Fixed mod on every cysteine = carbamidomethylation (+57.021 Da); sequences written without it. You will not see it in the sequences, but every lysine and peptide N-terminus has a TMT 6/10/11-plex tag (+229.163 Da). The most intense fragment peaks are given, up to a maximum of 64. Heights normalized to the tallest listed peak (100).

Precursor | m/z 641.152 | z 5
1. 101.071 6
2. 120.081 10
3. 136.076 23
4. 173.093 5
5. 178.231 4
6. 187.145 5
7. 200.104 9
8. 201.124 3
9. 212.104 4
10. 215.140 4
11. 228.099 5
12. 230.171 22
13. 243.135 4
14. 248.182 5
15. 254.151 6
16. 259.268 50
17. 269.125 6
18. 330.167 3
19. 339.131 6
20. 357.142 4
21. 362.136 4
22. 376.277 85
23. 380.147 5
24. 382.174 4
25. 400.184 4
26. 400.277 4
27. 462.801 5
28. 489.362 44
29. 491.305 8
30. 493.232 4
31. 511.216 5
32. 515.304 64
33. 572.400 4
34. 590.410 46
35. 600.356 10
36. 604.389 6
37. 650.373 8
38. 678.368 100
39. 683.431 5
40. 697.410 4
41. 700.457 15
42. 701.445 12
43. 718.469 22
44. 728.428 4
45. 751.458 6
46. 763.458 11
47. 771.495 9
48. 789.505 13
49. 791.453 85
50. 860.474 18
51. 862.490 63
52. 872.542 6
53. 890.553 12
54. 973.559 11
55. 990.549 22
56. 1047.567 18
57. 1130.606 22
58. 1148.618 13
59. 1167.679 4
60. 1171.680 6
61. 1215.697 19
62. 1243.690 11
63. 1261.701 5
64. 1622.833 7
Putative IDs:
1. GIDYLAQGTLYTDIIESGTATAQTIK (confidence 0.99)
Modifications: only the fixed ones; Formula: C137[13C]8H235N31[15N]2O47; Theoretical neutral mass: 3200.7222 Da; Bond coverage: 15 of 25; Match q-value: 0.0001; Protein: GMP synthase [glutamine-hydrolyzing] (guaA, P29727); Protein's organism: Bacillus subtilis; Stretches of unproven order: G1-I2, Y11-A20
Ions assigned:
678.368 b4
376.277 y1
791.453 b5
515.304 b3
862.490 b6
590.410 y3
489.362 y2
136.076 immonium Y
1130.606 b9-H2O
990.549 b7
718.469 y4
230.171 intact tag
1047.567 b8
700.457 y4-H2O
789.505 y5
1148.618 b9
890.553 y6
701.445 y4-NH3
763.458 a5
1243.690 b10-H2O
771.495 y5-H2O
200.104 internal-AQ
650.373 a4
1622.833 b13-H2O
872.542 y6-H2O
101.071 immonium Q
1261.701 b10
380.147 internal-YTD
187.145 internal-TL-CO
173.093 internal-TA
215.140 internal-TL
400.277 b2
243.135 internal-IE
493.232 internal-LYTD
362.136 internal-YTD-H2O
572.400 y3-H2O
330.167 internal-TDI

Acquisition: The origin of the sample is Bacillus subtilis PY79. The sample: strain: PY79; material: mature spores; extract: high pH reversed-phase peptide fraction; fraction: 5. The sample was digested using trypsin. The mass spectrometer was Orbitrap Fusion.